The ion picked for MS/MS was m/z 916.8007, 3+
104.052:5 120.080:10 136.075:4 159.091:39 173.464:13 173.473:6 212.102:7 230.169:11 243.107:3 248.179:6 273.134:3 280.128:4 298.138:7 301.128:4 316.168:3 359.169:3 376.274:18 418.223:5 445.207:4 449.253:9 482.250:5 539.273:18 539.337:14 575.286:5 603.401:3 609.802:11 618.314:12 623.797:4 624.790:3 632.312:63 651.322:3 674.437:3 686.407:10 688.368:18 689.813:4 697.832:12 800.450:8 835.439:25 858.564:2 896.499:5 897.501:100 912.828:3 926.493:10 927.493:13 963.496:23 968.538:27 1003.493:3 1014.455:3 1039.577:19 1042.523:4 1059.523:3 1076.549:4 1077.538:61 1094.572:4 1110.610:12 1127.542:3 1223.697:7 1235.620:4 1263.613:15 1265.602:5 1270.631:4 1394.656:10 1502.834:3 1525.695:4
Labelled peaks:
y(1)	376.27
y(2)	539.34
y(3)	686.41
y(4)	800.45
y(5)	897.50
y(5) 2+	449.25
y(6)	968.54
y(7)	1039.58
y(8)	1110.61
y(9)	1223.70
b(3)	575.29
b(4)	688.37
b(5)	835.44
b(6)	963.50
b(7)	1077.54
b(8)	1263.61
b(9)	1394.66
b(10)	1525.70
b(7)-H2O	1059.52
a(8)	1235.62
internal PN	212.10
internal QN	243.11
internal NW-CO	273.13
internal NW	301.13
internal MLA	316.17
internal PNF	359.17
immonium M	104.05
immonium F	120.08
immonium Y	136.08
immonium W	159.09
tag ion	230.17
Top candidate: (tmt)-TDELFQNWMMLAAAPNFYK(tmt)
P(correct): 99%
Molecular formula: C122[13C]8H192N26[15N]2O33S2
Monoisotopic mass: 2747.3857 Da
Mass error: -2.0 ppm
Share of listed intensity explained: 66%
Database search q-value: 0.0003
Source protein: Phospholipid-transporting ATPase accessory subunit CDC50 (CDC50, G0SDN0)
Species: Chaetomium thermophilum
Measured neutral mass: 2747.380 Da

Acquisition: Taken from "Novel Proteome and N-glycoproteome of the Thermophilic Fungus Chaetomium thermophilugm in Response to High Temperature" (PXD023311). The material is from Thermochaetoides thermophila. Conditions of this sample: strain: CGMCC 3.17990; material: mycelium; medium: CCM medium; time: 3 days growth; temperature: 30, 50 and 55 °C mixed in one TMT set; fraction: 4. Peptides were produced with trypsin as the protease. Instrument used: Q Exactive Plus. Fragmentation used: HCD.